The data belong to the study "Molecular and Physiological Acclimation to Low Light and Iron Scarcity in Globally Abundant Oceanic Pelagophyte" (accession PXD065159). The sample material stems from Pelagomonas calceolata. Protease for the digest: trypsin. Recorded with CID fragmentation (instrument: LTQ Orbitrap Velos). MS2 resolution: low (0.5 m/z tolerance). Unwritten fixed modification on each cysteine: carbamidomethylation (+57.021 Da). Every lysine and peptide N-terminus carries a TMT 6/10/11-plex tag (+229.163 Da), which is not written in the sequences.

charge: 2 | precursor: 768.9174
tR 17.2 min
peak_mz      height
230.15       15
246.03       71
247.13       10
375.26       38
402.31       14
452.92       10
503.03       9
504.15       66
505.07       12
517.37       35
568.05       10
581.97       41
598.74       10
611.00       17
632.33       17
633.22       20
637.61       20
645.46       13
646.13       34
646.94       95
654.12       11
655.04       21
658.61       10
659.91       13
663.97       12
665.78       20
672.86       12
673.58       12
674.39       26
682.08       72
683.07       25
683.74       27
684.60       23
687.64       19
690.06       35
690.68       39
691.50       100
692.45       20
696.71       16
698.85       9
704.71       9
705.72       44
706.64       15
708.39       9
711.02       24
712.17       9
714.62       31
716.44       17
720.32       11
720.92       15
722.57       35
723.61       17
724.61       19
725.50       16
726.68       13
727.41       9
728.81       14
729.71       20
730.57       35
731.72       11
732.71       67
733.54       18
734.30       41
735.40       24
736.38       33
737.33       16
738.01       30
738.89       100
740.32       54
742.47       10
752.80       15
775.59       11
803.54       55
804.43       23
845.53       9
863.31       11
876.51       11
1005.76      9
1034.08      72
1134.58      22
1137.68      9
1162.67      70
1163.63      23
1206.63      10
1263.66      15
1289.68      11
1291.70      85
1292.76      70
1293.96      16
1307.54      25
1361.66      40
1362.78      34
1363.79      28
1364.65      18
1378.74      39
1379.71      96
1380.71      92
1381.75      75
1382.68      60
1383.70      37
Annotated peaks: 246.03 -> y(2) | 375.26 -> y(3) | 504.15 -> y(4) | 505.07 -> y(4) 13C | 517.37 -> b(5)++ | 581.97 -> b(6)++ | 611.00 -> y(8)++ | 633.22 -> y(5) | 674.39 -> b(2) | 682.08 -> b(8)++ | 734.30 -> y(6) | 735.40 -> y(6) 13C | 775.59 -> a(3) | 803.54 -> b(3) | 804.43 -> b(3) 13C | 863.31 -> y(7) | 1162.67 -> b(6) | 1163.63 -> b(6) 13C | 1263.66 -> a(7) | 1291.70 -> b(7) | 1292.76 -> b(7) 13C
Top hit: SKETEEEAR (prob. 0.99)
Elemental formula: C58[13C]8H111N15[15N]2O24; Error: +0.4 ppm; Bonds covered: 8 of 8; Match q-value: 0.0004; Organism: Pelagomonas calceolata; Observed mass: 1535.820 Da; Residues whose order the peaks leave open: none